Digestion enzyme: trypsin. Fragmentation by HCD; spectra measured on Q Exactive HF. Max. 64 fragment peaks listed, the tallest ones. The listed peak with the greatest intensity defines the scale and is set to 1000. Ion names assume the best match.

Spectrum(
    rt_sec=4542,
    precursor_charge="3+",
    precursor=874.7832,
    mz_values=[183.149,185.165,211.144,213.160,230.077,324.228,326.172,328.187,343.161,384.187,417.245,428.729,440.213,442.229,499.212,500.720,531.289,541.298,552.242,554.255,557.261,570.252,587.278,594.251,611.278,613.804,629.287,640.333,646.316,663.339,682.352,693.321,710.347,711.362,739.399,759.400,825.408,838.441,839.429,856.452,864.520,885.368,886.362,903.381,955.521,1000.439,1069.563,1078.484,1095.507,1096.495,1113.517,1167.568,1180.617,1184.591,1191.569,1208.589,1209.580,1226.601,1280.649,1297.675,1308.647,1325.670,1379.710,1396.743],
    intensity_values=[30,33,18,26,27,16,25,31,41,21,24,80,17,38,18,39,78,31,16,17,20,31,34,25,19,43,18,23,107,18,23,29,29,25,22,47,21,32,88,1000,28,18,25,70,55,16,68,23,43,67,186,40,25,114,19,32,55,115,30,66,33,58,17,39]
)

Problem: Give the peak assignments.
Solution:
  417.245 y4
  531.289 y5 +N
  646.316 y6 +D
  759.400 y7 +I
  856.452 y8 +P
  428.729 y8^2+
  955.521 y9 +V
  1069.563 y10 +N
  1184.591 y11 +D
  1297.675 y12 +I
  1396.743 y13 +V
  587.278 b7
  903.381 b10 +SND
  1000.439 b11 +P
  1113.517 b12 +L
  1226.601 b13 +I
  1325.670 b14 +V
  629.287 y6-NH3
  838.441 y8-H2O
  839.429 y8-NH3
  1167.568 y11-NH3
  1280.649 y12-NH3
  640.333 y12-H2O^2+
  1379.710 y13-NH3
  384.187 b5-H2O
  499.212 b6-NH3
  570.252 b7-NH3
  885.368 b10-H2O
  886.362 b10-NH3
  1095.507 b12-H2O
  1096.495 b12-NH3
  1208.589 b13-H2O
  1209.580 b13-NH3
  1308.647 b14-NH3
  183.149 int. PL-CO
  185.165 int. IV-CO
  211.144 int. PL
  213.160 int. IV
  230.077 int. ND
  324.228 int. PLI
  326.172 int. DPL
  328.187 int. VID
  343.161 int. IDN
  440.213 int. NDPL
  442.229 int. VIDN
  554.255 int. PIDNN
  611.278 int. PIDNNG

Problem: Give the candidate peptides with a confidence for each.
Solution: GGSSLNASNDPLIVIDNVPIDNNGVK
Confidence: firm

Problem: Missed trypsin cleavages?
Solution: No.

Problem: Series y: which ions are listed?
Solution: y4, y5, y6, y7, y8, y9, y10, y11, y12 and y13.

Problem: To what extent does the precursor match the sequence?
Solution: Referenced to the computed m/z of 874.7838, the error is -0.7 ppm.

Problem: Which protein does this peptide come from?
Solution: Outer membrane protein (PBR_0332, D8DXY3), residues 170 to 195.